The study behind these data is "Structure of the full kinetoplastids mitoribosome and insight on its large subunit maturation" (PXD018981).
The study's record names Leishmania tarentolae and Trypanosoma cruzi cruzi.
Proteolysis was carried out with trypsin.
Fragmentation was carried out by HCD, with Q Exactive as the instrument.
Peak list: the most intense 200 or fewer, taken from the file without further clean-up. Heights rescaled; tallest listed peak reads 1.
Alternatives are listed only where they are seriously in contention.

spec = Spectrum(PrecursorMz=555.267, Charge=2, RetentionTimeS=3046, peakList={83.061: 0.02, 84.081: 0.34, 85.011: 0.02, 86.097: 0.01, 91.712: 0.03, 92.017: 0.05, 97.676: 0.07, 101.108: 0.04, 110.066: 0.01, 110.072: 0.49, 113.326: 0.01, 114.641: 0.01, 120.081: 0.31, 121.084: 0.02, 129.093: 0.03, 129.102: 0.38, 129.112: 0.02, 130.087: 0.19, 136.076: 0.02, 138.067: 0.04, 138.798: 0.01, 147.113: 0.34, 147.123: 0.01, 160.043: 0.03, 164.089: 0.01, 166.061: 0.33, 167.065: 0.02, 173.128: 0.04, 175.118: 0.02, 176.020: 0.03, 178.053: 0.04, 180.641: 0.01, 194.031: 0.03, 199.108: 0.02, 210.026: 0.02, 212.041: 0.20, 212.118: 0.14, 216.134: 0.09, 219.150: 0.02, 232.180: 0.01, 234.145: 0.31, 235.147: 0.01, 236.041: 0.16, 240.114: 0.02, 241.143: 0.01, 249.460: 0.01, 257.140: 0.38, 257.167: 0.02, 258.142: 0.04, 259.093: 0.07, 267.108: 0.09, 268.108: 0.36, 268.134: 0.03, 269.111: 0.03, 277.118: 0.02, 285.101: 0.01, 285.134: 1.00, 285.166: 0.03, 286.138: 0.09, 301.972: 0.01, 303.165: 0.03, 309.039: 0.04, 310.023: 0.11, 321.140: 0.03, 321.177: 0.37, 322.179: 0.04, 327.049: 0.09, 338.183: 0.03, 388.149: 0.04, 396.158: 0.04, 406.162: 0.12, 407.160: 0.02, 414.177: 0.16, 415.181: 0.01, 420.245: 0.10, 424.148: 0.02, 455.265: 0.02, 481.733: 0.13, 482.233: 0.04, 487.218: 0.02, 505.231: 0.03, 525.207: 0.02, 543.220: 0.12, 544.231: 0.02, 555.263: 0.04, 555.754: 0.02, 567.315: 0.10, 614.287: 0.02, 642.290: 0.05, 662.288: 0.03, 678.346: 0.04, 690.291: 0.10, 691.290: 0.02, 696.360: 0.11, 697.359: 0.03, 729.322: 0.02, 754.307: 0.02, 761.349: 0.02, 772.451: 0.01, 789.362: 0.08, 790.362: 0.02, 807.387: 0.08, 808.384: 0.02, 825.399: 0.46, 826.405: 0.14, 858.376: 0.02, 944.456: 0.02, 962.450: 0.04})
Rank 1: FHEEFVSSK
Estimated probability: 99%
Runners-up: n/a
Elemental formula: C51H72N12O16; Backbone bonds with an ion: 8 of 8; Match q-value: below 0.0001; Organism: Leishmania tarentolae
Identified fragments: 147.113 [y1] | 234.145 [y2] | 321.177 [y3] | 420.245 [y4] | 567.315 [y5] | 696.360 [y6] | 825.399 [y7] | 962.450 [y8] | 481.733 [y8++] | 285.134 [b2] | 414.177 [b3] | 543.220 [b4] | 690.291 [b5] | 789.362 [b6] | 129.102 [y1-H2O] | 130.087 [y1-NH3] | 216.134 [y2-H2O] | 303.165 [y3-H2O] | 678.346 [y6-H2O] | 807.387 [y7-H2O] | 944.456 [y8-H2O] | 525.207 [b4-H2O] | 858.376 [b7-H2O] | 257.140 [a2] | 555.263 [precursor++] | 259.093 [int EE] | 267.108 [int HE] | 277.118 [int EF] | 388.149 [int EEF-H2O] | 406.162 [int EEF] | 505.231 [int EEFV] | 84.081 [immonium K-NH3] | 101.108 [immonium K] | 110.072 [immonium H] | 120.081 [immonium F] | 121.084 [immonium F 13C] | 235.147 [y2 13C] | 258.142 [a2 13C] | 286.138 [b2 13C] | 322.179 [y3 13C] | 415.181 [b3 13C] | 482.233 [y8++ 13C] | 691.290 [b5 13C] | 697.359 [y6 13C] | 790.362 [b6 13C] | 808.384 [y7-H2O 13C] | 826.405 [y7 13C]